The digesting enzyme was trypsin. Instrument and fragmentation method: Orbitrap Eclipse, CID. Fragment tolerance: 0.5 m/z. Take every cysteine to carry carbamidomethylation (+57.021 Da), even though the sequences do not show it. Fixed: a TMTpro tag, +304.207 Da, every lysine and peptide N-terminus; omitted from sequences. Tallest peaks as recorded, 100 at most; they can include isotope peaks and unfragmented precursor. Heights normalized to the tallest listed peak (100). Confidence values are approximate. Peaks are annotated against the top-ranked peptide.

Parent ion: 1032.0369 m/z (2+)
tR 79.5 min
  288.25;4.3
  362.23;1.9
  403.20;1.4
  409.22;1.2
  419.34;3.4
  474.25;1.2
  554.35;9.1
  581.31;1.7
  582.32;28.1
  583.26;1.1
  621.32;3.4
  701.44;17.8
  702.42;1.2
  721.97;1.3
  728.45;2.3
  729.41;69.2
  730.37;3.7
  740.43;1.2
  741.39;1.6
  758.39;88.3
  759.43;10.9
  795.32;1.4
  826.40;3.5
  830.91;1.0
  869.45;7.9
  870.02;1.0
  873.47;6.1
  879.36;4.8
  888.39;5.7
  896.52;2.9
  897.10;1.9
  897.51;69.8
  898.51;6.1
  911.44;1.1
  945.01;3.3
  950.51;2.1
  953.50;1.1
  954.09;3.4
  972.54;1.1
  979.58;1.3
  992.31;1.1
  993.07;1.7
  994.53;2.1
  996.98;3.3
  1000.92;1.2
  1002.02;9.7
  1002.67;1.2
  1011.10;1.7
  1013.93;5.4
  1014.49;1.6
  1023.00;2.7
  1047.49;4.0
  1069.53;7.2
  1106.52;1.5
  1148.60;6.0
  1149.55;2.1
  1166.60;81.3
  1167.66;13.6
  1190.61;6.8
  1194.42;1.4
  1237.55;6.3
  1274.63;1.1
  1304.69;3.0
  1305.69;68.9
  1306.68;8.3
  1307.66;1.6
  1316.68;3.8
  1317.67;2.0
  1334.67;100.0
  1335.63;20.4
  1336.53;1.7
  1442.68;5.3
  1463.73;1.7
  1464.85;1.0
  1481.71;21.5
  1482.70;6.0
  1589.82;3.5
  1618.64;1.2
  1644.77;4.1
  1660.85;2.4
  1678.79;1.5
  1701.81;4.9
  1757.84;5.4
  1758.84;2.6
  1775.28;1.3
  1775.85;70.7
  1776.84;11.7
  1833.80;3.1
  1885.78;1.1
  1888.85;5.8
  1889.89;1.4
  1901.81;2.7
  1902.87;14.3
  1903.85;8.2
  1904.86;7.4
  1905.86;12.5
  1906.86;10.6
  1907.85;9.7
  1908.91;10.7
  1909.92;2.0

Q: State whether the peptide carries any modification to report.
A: No reportable modification.

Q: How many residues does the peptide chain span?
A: 16 residues long.

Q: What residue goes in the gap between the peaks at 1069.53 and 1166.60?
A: The gap comes to 97.07. The residue that fits is proline (P), residue mass 97.05.

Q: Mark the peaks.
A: y2 at 288.25 | y3 at 403.20 | b2 at 419.34 | y4 at 474.25 | a3 at 554.35 | b3 at 582.32 | b3 13C at 583.26 | y5 at 621.32 | a4 at 701.44 | b4 at 729.41 | b4 13C at 730.37 | y6 at 758.39 | y6 13C at 759.43 | b5 at 826.40 | a6 at 869.45 | y7 at 873.47 | b14²⁺ at 888.39 | b6 at 897.51 | b6 13C at 898.51 | b15²⁺ at 945.01 | b7 at 994.53 | parent-H2O²⁺ at 1023.00 | y9 at 1069.53 | y10-H2O at 1148.60 | y10 at 1166.60 | y10 13C at 1167.66 | b9 at 1190.61 | y11 at 1237.55 | b10 at 1305.69 | b10 13C at 1306.68 | y12-H2O at 1316.68 | y12 at 1334.67 | y12 13C at 1335.63 | b11 at 1442.68 | y13 at 1481.71 | y13 13C at 1482.70 | b12 at 1589.82 | y14 at 1644.77 | b13 at 1660.85 | y15 at 1701.81 | b14-H2O at 1757.84 | b14 at 1775.85 | b14 13C at 1776.84 | b15 at 1888.85 | b15 13C at 1889.89

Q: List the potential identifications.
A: GGYFPAPPVDHFADLR
Probability correct: 99%

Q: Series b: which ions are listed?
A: b2, b3, b4, b5, b6, b7, b9, b10, b11, b12, b13, b14 and b15.